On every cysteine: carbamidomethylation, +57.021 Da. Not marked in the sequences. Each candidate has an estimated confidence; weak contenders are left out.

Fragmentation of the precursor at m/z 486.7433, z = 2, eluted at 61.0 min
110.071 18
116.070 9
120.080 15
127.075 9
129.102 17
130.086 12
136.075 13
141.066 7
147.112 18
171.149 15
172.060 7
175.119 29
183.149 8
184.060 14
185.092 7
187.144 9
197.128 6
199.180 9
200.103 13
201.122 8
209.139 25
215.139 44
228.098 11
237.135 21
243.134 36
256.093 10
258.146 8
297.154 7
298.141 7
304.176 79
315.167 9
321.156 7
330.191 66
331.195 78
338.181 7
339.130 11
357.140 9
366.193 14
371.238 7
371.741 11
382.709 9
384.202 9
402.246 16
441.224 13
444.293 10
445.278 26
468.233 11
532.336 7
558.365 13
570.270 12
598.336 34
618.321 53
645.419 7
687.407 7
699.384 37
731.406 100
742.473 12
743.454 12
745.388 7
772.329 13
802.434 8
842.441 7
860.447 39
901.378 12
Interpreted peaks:
175.119 → y1
338.181 → y2
598.336 → y4
699.384 → y5
321.156 → y2-NH3
468.233 → y3-NH3
256.093 → b3-H2O
357.140 → b4-H2O
120.080 → Imm-F
136.075 → Imm-Y
Suggested sequence: DGTTIFYR
Match probability: 90%
Molecular formula: C44H65N11O14
Monoisotopic mass: 971.4712 Da
Precursor mass error: +0.8 ppm
Matched intensity: 14%
Backbone bonds with an ion: 4 of 7
Source protein: HTH-type transcriptional regulator KmtR (kmtR, O53838)
Taxon: Mycobacterium tuberculosis
Precursor neutral mass: 971.472 Da
Probably co-isolated: IEISELNR (2+, m/z 487.27): b2 243.134, y3 402.246, y5 618.321, y6 731.406, y7 860.447

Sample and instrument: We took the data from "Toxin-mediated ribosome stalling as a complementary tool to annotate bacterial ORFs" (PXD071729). Organism: Mycobacterium tuberculosis H37Rv. The proteins underwent trypsin digestion. For these measurements the instrument was Orbitrap Eclipse.